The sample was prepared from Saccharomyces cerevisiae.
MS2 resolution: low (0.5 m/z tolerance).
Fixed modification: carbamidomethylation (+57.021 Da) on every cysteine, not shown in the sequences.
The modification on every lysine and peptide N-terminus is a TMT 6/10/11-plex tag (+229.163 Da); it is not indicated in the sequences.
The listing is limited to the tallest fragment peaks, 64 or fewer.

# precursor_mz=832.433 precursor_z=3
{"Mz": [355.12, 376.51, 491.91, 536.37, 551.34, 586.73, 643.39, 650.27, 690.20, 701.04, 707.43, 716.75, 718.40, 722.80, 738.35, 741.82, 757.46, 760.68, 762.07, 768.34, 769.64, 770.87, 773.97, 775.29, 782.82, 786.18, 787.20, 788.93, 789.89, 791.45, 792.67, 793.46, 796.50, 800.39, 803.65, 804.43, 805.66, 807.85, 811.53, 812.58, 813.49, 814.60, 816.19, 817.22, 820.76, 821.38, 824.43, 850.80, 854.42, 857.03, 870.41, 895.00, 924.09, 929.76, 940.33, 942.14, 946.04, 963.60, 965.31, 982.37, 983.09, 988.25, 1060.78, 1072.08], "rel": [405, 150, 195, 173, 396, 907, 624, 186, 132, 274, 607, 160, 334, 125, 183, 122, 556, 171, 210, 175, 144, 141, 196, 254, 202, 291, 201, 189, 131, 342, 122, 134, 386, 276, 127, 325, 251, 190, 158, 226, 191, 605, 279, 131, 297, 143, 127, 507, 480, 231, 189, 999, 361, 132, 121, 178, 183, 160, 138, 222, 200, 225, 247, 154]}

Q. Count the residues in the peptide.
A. 18 residues in total.

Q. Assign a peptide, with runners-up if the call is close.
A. ESNVDVDLAIDLQFGNCK
Reliability: near certain
Other contenders: none

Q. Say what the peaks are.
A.
mz,ion
491.91,y6^2
536.37,y2
586.73,b9^2
643.39,b10^2
650.27,y3
701.04,b11^2
707.43,y4
757.46,b12^2
821.38,b13^2
854.42,y5
895.00,b14^2
982.37,y6

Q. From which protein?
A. ATP phosphoribosyltransferase (HIS1, P00498), residues 83 to 100.